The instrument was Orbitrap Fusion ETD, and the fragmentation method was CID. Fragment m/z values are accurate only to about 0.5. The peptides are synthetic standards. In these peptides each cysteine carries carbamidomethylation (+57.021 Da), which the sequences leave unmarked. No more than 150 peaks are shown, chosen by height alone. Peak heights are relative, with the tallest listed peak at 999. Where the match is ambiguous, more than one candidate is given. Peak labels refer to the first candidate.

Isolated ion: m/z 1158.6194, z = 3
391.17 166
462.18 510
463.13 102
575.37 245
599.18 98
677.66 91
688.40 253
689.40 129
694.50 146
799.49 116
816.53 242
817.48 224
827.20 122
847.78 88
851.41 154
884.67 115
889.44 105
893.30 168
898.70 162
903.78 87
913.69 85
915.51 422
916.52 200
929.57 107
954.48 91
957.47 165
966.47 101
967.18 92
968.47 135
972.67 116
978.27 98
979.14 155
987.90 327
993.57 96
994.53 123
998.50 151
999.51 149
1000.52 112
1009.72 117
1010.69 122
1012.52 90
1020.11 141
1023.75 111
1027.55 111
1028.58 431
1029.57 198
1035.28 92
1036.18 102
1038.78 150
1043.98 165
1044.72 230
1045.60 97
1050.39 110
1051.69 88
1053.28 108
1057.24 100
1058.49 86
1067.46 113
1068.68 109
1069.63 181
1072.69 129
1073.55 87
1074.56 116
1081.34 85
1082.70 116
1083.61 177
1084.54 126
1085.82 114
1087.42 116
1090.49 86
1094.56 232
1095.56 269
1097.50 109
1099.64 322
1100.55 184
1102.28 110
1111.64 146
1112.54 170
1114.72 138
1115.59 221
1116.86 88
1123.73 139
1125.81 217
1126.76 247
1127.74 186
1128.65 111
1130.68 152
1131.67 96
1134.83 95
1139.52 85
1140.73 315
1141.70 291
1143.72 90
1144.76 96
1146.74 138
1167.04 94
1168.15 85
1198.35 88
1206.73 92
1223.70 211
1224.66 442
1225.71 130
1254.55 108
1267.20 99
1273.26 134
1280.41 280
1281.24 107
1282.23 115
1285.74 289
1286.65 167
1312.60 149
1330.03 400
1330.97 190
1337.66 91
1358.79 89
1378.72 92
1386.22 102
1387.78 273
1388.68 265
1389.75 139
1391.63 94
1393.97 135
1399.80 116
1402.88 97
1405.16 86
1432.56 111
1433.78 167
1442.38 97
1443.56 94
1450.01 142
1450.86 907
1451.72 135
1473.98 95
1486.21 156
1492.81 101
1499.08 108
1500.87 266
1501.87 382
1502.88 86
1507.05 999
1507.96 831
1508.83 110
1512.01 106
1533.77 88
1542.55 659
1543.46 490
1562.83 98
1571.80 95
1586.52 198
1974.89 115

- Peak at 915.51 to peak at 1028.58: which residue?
  The residue mass of leucine or isoleucine (L/I) is 113.08, which matches the gap of 113.07.

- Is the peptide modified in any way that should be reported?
  No reportable modification.

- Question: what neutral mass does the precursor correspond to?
  First m/z − 1.00728, then × 3: 3472.836 Da.

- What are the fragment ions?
    391.17 y3
  462.18 y4
  575.37 y5
  688.40 y6
  816.53 y7
  915.51 y8
  1028.58 y9
  1099.64 y10
  1285.74 y11
  987.90 y17^2
  1043.98 y18^2
  1125.81 y19^2
  851.41 b8
  998.50 b9
  1111.64 b10
  1224.66 b11
  1387.78 b12
  694.50 b12^2
  1500.87 b13
  1223.70 b21^2
  1280.41 b22^2
  1330.03 b23^2
  1393.97 b24^2
  1507.05 b26^2
  1542.55 b27^2
  1206.73 b11-H2O
  799.49 b14^2 or y7-NH3
  463.13 y4 iso1
  689.40 y6 iso1
  916.52 y8 iso1
  1029.57 y9 iso1
  1100.55 y10 iso1
  1225.71 b11 iso1
  1286.65 y11 iso1
  1388.68 b12 iso1

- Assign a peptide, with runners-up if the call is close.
  DLSHITALFLLYLPEEDAFWALVQLLASER 0.99

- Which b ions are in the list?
  b8, b9, b10, b11, b12, b13, b21, b22, b23, b24, b26 and b27.